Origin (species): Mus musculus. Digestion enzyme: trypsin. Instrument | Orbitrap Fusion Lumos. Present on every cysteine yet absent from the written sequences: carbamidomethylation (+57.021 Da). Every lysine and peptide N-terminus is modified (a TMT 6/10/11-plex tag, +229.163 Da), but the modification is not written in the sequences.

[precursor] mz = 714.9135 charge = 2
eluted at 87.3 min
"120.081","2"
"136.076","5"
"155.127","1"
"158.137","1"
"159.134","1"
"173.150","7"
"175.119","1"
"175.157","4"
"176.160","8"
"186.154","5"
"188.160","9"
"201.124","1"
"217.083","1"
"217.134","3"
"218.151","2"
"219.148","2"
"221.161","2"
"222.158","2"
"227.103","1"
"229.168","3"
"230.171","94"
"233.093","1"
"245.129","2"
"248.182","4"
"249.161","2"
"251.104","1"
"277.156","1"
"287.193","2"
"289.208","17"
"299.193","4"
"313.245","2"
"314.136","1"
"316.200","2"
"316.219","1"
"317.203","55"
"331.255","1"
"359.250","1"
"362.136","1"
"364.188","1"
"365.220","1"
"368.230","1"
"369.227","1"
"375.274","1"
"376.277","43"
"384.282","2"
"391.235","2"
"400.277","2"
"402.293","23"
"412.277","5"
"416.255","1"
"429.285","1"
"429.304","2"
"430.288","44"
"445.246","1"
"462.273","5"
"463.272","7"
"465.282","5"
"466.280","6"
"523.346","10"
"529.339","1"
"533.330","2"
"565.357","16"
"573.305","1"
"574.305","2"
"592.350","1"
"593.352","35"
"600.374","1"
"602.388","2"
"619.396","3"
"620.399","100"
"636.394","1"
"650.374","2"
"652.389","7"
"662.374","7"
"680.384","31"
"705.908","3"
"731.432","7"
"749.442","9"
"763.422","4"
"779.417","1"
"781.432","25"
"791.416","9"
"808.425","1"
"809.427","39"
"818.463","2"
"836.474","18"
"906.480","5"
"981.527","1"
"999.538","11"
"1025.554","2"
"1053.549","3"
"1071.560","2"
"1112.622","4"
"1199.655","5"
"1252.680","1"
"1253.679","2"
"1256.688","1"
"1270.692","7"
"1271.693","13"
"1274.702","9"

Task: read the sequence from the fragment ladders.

The precursor is at m/z 714.9135, its charge is 2+, and its neutral mass is 1427.812 Da.

y series (read from the C-terminus; start 19.018, water plus a proton):
y1 376.277: +357.259 = K(+229.16)
y2 523.346: +147.069 = F
y3 620.399: +97.053 = P
y4 749.442: +129.043 = E
y5 836.474: +87.032 = S
y6 999.538: +163.064 = Y
y7 1112.622: +113.084 = L/I
Whole peptide (MH+) minus the last y ion: 316.20 = S with the terminal +229.16

b ladder as read from the N-terminus, with a proton (1.007) as the base:
b1 317.203: +316.196 = S with the terminal +229.16
b2 430.288: +113.085 = L/I
b3 593.352: +163.064 = Y
b4 680.384: +87.032 = S
b5 809.427: +129.043 = E
b6 906.480: +97.053 = P
b7 1053.549: +147.069 = F
The whole peptide (MH+ - H2O) lies 357.26 above the last b ion, matching K(+229.16)

Match: SLYSEPFK, calculated mass 1427.807 Da. These steps cannot tell L from I.

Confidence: 0.99
Ion assignments:
120.081	imm. F
136.076	imm. Y
217.083	int. SE
217.134	int. PF-28
227.103	int. EP
230.171	whole tag
233.093	int. YS-18
245.129	int. PF
249.161	int. LY-28
251.104	int. YS
277.156	int. LY
289.208	a1
314.136	int. SEP
317.203	b1
359.250	y1-17
364.188	int. LYS
376.277	y1
402.293	a2
412.277	b2-18
430.288	b2
523.346	y2
565.357	a3
593.352	b3
602.388	y3-18
620.399	y3
652.389	a4
662.374	b4-18
680.384	b4
705.908	p-18(2+)
731.432	y4-18
749.442	y4
781.432	a5
791.416	b5-18
809.427	b5
818.463	y5-18
836.474	y5
906.480	b6
981.527	y6-18
999.538	y6
1025.554	a7
1053.549	b7
1112.622	y7